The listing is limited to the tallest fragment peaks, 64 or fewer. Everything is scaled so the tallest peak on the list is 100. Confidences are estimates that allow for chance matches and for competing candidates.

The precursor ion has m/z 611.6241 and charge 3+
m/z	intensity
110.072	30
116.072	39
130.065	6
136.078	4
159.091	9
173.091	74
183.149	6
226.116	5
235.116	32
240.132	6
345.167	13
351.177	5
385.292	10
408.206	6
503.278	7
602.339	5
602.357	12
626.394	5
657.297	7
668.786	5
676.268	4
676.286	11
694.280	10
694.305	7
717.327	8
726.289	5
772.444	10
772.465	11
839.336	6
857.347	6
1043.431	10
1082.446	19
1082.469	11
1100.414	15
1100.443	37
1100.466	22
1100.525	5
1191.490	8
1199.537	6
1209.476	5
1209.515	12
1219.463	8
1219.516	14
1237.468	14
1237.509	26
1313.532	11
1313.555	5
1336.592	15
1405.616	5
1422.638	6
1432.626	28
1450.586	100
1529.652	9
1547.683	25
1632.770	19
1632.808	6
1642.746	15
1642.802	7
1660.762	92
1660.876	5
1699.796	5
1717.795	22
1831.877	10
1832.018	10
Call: HPQSEDYWGHVNPIGP
Confidence: 90%
Modifications: none
Monoisotopic mass: 1831.8278 Da
Bond coverage: 11 of 15
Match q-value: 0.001
Order not fixed by the main ion series: H1-P2, Q3-D6
Peak assignments: 110.07 = imm(H); 116.07 = y1; 136.08 = imm(Y); 159.09 = imm(W); 173.09 = y2; 235.12 = b2; 345.17 = b3-H2O; 351.18 = internal-HVN; 668.79 = b11++; 676.27 = b6-H2O; 694.28 = b6; 839.34 = b7-H2O; 857.35 = b7; 1043.43 = b8; 1082.45 = b9-H2O; 1100.44 = b9; 1209.52 = a10; 1219.52 = b10-H2O; 1237.51 = b10; 1336.59 = b11; 1432.63 = b12-H2O; 1450.59 = b12; 1529.65 = b13-H2O; 1547.68 = b13; 1632.77 = a14; 1642.75 = b14-H2O; 1660.76 = b14; 1699.80 = b15-H2O; 1717.80 = b15

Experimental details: The origin of the sample is Homo sapiens. Recorded for this sample: run type: fraction series; strain: IHW09090; material: HLA-homozygous B lymphoblastoid cells; medium: RPMI with 15% fetal bovine serum and sodium pyruvate; extract: HLA-DQ-bound peptides (SPVL3 antibody affinity eluate); fraction: RP-HPLC fraction 22. Protease: none. These spectra were measured on TripleTOF 5600.